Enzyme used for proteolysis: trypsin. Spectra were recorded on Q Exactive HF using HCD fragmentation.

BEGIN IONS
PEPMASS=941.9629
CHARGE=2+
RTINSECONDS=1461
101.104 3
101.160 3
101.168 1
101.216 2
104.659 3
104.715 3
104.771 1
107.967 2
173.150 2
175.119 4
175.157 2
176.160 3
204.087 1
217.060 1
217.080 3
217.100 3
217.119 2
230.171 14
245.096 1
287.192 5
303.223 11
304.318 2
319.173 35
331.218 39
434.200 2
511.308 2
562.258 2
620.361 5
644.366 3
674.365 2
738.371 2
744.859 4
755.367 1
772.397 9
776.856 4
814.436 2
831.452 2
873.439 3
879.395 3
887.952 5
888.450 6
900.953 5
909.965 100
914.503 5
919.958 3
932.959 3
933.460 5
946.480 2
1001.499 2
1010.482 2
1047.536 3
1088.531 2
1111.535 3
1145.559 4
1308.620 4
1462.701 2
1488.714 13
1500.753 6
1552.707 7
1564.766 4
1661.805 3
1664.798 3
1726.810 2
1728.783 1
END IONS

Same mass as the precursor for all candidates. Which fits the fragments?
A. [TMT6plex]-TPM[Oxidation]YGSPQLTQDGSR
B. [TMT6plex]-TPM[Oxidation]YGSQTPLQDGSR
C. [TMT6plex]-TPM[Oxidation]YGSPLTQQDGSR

(B)
The matched b and y ions number 13 for A, 17 for B and 13 for C.

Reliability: 99%
What each peak is:
prec-CH4SO++: 909.965
b1: 331.218
y3: 319.173
intact tag: 230.171
y14-CH4SO: 1488.714
a1: 303.223
y7: 772.397
y14: 1552.707
b12-CH4SO: 1500.753
prec-H2O++ isotope: 933.460
b12: 1564.766
y14-CH4SO++: 744.859
y11: 1145.559
y1: 175.119
y14++: 776.856
y12: 1308.620
b8: 1111.535
prec-H2O++: 932.959
b8-CH4SO: 1047.536
y8: 873.439
y4: 434.200
b7: 1010.482
y10: 1088.531
y9: 1001.499
b7-CH4SO: 946.480
b3-CH4SO: 511.308
y5: 562.258
b4: 738.371
y7-NH3: 755.367